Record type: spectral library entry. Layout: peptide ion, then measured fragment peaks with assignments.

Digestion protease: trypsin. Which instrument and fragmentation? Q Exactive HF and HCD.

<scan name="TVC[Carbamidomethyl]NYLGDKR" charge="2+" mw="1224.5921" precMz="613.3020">
<productMz>101.071 129.102 133.043 136.076 147.113 173.093 173.129 175.119 185.130 185.165 186.124 200.141 201.123 213.123 213.159 230.060 235.122 238.986 244.127 254.442 275.080 302.069 302.111 303.214 314.170 338.135 356.144 360.195 361.153 401.213 427.180 438.143 471.154 475.261 493.276 497.222 504.734 513.246 524.201 542.211 562.777 571.284 588.343 604.302 604.791 751.406 862.408 865.453 982.439 1025.482</productMz>
<I>3 17 27 4 5 4 100 20 3 4 14 4 24 6 3 3 3 3 3 3 15 13 7 58 3 17 17 4 5 5 3 6 5 24 4 3 5 39 4 18 4 4 23 4 4 16 3 25 4 55</I>
<assignment>"" "" "Imm-C(cam)" "Imm-Y" "" "" "a2" "y1" "" "" "" "" "b2" "" "" "" "" "" "int(DK)" "" "int(C[Carbamidomethyl]N)" "" "" "y2" "" "" "" "" "b3" "y3-NH3" "" "int(C[Carbamidomethyl]NY)" "" "y4" "" "" "y8-NH3^2" "y8^2" "" "" "y9^2" "" "y5" "parent-H2O^2" "parent-NH3^2" "y6" "" "y7" "" "y8"</assignment>
</scan>
Certainty: 0.99

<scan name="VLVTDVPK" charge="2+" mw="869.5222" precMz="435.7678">
<productMz>102.386 129.102 147.113 185.165 185.184 186.124 187.109 201.123 208.904 208.928 213.160 217.081 225.025 226.155 230.076 244.166 246.452 298.141 302.097 316.151 343.233 350.892 387.223 415.220 429.232 439.731 458.258 506.243 528.305 559.310 640.371 658.376 771.457 781.404 878.448</productMz>
<I>1 3 7 100 3 2 2 2 3 12 44 1 2 7 3 72 1 3 7 16 9 2 7 3 3 3 3 2 3 30 2 77 18 2 2</I>
<assignment>"" "y1-H2O" "y1" "a2" "" "" "" "int(VT)" "" "" "b2" "int(TD)" "" "y2-H2O" "" "y2" "" "int(VTD-H2O)" "" "int(VTD)" "y3" "" "" "int(VTDV)" "int(LVTD)" "" "y4" "" "b5" "y5" "y6-H2O" "y6" "y7" "" ""</assignment>
</scan>
Certainty: 0.99

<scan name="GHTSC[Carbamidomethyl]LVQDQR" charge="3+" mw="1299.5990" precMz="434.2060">
<productMz>110.072 120.632 129.103 141.438 167.376 175.118 180.862 182.222 185.165 302.097 303.178 314.647 315.153 359.875 400.192 418.208 418.265 529.246 543.197 546.264 638.269 643.875 645.333 656.285 754.642 1222.764</productMz>
<I>32 6 12 7 7 8 7 6 7 91 84 7 7 8 8 11 8 14 37 100 12 8 16 29 14 8</I>
<assignment>"Imm-H" "" "" "" "" "y1" "" "" "" "" "y2" "" "" "" "y3-H2O" "y3" "" "y4-NH3" "b5" "y4" "b6-H2O" "" "y5" "b6" "" ""</assignment>
</scan>
Certainty: 0.99

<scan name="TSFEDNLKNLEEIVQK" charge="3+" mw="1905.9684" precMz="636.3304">
<productMz>116.071 120.081 128.107 129.102 143.082 145.061 147.113 161.092 171.077 173.129 183.112 189.087 199.180 200.137 201.123 207.112 215.139 227.173 228.133 235.107 240.134 249.123 257.161 258.144 275.171 277.117 296.158 296.197 302.079 314.207 318.144 328.223 359.116 374.241 375.239 399.295 423.232 427.292 479.771 487.323 506.275 616.368 619.270 664.381 713.390 721.893 727.399 745.414 748.404 777.921 786.413 827.438 845.267 845.455 845.643 858.496 859.952 894.957 903.472 958.545 972.536 1071.620 1100.628 1232.557</productMz>
<I>11 28 2 13 10 2 8 33 2 7 7 25 2 1 13 6 5 2 4 2 1 2 6 10 13 6 1 62 11 20 6 5 1 9 1 7 17 7 6 6 4 9 2 2 1 8 2 8 2 2 11 2 2 100 2 2 20 2 8 19 10 10 5 2</I>
<assignment>"" "Imm-F" "" "y1-H2O" "" "" "y1" "a2" "b2-H2O" "" "" "b2" "" "" "" "" "" "" "" "" "" "" "y2-H2O" "y2-NH3" "y2" "" "" "" "" "" "b3-H2O" "" "" "y3" "" "" "" "" "" "y4" "" "y5" "" "y11^2" "y12-NH3^2" "y12^2" "y6-H2O" "y6" "" "" "y13^2" "" "" "" "" "y7" "y14^2" "y15-NH3^2" "y15^2" "" "y8" "" "y9" ""</assignment>
</scan>
Certainty: 0.99

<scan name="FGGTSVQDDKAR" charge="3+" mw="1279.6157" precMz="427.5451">
<productMz>101.072 103.055 120.081 120.091 155.082 159.113 170.092 175.118 177.102 186.177 199.180 205.097 209.789 209.815 209.833 216.098 228.100 245.143 246.157 267.108 269.063 277.874 285.119 302.075 303.129 339.165 340.360 356.196 357.679 358.176 366.687 366.908 374.251 384.189 391.343 402.202 416.221 459.736 464.242 489.277 501.259 510.261 513.263 521.753 529.769 538.769 549.770 558.275 567.280 570.303 595.155 604.304 714.352 715.333 732.362 810.379 831.431 918.469 919.484 1072.871</productMz>
<I>2 5 100 2 3 3 1 2 10 1 1 10 7 4 2 2 2 1 2 2 1 1 3 3 2 1 1 2 1 2 1 2 6 2 1 2 3 8 2 6 2 2 1 3 2 7 1 6 21 5 1 14 1 5 23 1 6 6 2 1</I>
<assignment>"Imm-Q" "" "Imm-F" "" "" "" "" "y1" "a2" "" "" "b2" "" "" "" "int(GGT)" "" "y4^2" "y2" "" "" "" "" "" "int(GGTS)" "" "" "" "y6-H2O^2" "y6-NH3^2" "y6^2" "" "y3" "" "" "" "y7^2" "y8^2" "" "y4" "y9-H2O^2" "y9^2" "" "" "y10-H2O^2" "y10^2" "" "y11-H2O^2" "y11^2" "" "" "y5" "y6-H2O" "y6-NH3" "y6" "" "y7" "y8" "" ""</assignment>
</scan>
Certainty: 0.99

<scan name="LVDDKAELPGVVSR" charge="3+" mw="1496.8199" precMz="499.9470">
<productMz>120.081 129.102 130.064 155.082 167.014 175.119 185.165 202.014 209.790 209.814 209.832 213.159 262.150 302.090 307.684 314.169 361.218 412.181 460.287 481.838 517.309 528.812 559.231 614.362 614.472 643.341 644.332 672.317 727.447 771.385 856.483 884.475 927.525 1038.548</productMz>
<I>4 23 3 7 3 5 61 3 10 11 5 19 3 14 63 3 23 5 6 4 51 4 12 100 5 13 3 19 14 20 12 11 12 3</I>
<assignment>"" "" "" "int(PG)" "" "y1" "a2" "" "" "" "" "b2" "y2" "" "y6^2" "int(AEL)" "y3" "" "y4" "" "y5" "" "" "y6" "" "y12^2" "" "" "y7" "b7" "y8" "b8" "y9" "b10"</assignment>
</scan>
Certainty: 0.99